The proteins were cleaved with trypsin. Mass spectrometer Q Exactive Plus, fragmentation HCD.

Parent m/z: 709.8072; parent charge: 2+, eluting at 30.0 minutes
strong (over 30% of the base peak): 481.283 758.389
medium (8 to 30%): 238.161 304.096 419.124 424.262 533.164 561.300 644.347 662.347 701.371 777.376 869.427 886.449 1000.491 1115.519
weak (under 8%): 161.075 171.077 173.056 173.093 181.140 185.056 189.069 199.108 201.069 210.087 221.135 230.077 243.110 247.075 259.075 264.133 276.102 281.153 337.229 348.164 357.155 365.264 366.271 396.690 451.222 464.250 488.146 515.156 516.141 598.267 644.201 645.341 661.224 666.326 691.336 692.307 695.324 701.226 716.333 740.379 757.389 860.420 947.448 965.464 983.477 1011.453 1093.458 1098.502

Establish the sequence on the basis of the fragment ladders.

The precursor at m/z 709.8072 with charge 2+ has a neutral mass of 1417.600 Da.

The y series goes from the C-terminus, and its starting value is water plus a proton (19.018):
y1 181.140: +162.122 = R(+6.02)
y2 238.161: +57.021 = G
y3 337.229: +99.068 = V
y4 424.262: +87.033 = S
y5 481.283: +57.021 = G
y6 644.347: +163.064 = Y
y7 701.371: +57.024 = G
y8 758.389: +57.018 = G
y9 886.449: +128.060 = Q
y10 1000.491: +114.042 = N
y11 1115.519: +115.028 = D
Spacing between the final y ion and MH+: 303.09 = unidentified residues

Take a proton (1.007) as the start and read the b series from the N-terminus:
b2 173.056: +172.049 = a mass that would fit D + G
b3 304.096: +131.040 = M
b4 419.124: +115.028 = D
b5 533.164: +114.040 = N
b6 661.224: +128.060 = Q

Combined: [172.049]MDNQGGYGSVGR(+6). These steps give only the mass of each gap.

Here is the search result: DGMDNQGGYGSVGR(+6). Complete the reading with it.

- DG: calculated 172.048, observed 172.049
Calculated mass 1417.599 Da; observed 1417.600 Da.

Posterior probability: 0.99
Ion assignments: 181.140: y1; 238.161: y2; 337.229: y3; 424.262: y4; 481.283: y5; 644.347: y6; 701.371: y7; 758.389: y8; 886.449: y9; 1000.491: y10; 1115.519: y11; 173.056: b2; 304.096: b3; 419.124: b4; 533.164: b5; 661.224: b6; 221.135: y2-NH3; 740.379: y8-H2O; 869.427: y9-NH3; 515.156: b5-H2O; 516.141: b5-NH3; 644.201: b6-NH3; 701.226: b7-NH3; 276.102: a3; 161.075: internal GM-CO; 189.069: internal GM; 230.077: internal DN; 243.110: internal NQ; 247.075: internal MD; 357.155: internal NQGG